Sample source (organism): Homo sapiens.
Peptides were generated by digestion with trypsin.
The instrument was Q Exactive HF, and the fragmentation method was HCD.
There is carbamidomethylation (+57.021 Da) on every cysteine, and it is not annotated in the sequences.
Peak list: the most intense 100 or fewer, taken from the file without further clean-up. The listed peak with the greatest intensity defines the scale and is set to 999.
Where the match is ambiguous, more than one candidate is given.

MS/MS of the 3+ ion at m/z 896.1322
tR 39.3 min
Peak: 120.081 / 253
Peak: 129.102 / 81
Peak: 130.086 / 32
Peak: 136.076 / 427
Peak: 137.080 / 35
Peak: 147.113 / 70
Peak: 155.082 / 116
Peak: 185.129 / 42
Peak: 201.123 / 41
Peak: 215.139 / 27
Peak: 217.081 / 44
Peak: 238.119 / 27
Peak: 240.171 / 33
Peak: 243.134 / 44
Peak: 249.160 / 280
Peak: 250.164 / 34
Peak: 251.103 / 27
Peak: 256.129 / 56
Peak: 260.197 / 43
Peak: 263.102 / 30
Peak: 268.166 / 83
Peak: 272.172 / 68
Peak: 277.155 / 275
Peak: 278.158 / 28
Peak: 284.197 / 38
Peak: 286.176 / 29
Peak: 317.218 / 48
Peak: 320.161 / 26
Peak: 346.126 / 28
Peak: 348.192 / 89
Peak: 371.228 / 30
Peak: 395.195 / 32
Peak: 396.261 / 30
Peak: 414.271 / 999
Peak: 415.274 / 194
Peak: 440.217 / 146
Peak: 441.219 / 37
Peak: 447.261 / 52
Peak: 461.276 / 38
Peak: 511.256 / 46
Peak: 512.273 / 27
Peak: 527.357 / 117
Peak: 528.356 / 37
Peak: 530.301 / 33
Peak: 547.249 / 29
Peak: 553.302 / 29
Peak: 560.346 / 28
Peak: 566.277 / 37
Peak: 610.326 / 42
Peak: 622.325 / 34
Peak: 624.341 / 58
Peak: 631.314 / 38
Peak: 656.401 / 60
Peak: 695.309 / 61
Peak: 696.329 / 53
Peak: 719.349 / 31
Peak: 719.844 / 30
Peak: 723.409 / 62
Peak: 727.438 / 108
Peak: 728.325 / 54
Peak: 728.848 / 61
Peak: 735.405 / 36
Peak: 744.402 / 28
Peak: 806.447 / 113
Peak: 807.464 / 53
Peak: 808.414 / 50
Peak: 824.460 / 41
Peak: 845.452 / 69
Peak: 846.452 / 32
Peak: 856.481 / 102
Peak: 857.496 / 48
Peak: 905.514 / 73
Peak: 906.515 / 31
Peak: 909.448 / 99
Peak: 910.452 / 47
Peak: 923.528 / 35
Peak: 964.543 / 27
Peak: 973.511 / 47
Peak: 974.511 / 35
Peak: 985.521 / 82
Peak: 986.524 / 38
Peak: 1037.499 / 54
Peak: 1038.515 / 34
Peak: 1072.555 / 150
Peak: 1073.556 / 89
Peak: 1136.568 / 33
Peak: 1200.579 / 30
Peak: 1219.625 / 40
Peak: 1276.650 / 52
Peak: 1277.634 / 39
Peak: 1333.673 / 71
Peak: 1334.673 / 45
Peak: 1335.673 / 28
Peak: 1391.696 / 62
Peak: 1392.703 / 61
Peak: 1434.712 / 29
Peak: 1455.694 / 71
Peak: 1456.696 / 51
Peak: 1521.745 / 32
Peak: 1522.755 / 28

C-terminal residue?
Lysine (K).

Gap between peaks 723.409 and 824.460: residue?
With a residue mass of 101.048, threonine (T) matches the gap of 101.051.

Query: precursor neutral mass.
2685.375 Da = 3 × (m/z − 1.00728).

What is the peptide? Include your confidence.
YLYIAVTVIESTGGFSEEAEIPGIK 99%

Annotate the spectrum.
F immonium at 120.081 | y1-18 at 129.102 | y1-17 at 130.086 | Y immonium at 136.076 | Y immonium M+1 at 137.080 | y1 at 147.113 | PG internal at 155.082 | IA internal at 185.129 | VT internal at 201.123 | IE-28 internal at 215.139 | ES internal at 217.081 | IE internal at 243.134 | a2 at 249.160 | a2 M+1 at 250.164 | y2 at 260.197 | IPG internal at 268.166 | b2 at 277.155 | b2 M+1 at 278.158 | IAV internal at 284.197 | y3 at 317.218 | SEE internal at 346.126 | YIA internal at 348.192 | AVTV internal at 371.228 | y4-18 at 396.261 | y4 at 414.271 | y4 M+1 at 415.274 | b3 at 440.217 | b3 M+1 at 441.219 | YIAV internal at 447.261 | LYIA internal at 461.276 | y5 at 527.357 | y5 M+1 at 528.356 | b4 at 553.302 | b5 at 624.341 | y6 at 656.401 | b6 at 723.409 | y7 at 727.438 | b7-18 at 806.447 | b7 at 824.460 | y8 at 856.481 | b8-18 at 905.514 | b8-18 M+1 at 906.515 | b8 at 923.528 | y9 at 985.521 | y9 M+1 at 986.524 | y10 at 1072.555 | y10 M+1 at 1073.556 | y11 at 1219.625 | y12 at 1276.650 | y13 at 1333.673 | y13 M+1 at 1334.673 | y13 M+2 at 1335.673 | y14 at 1434.712 | y15 at 1521.745 | y15 M+1 at 1522.755

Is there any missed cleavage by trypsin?
No.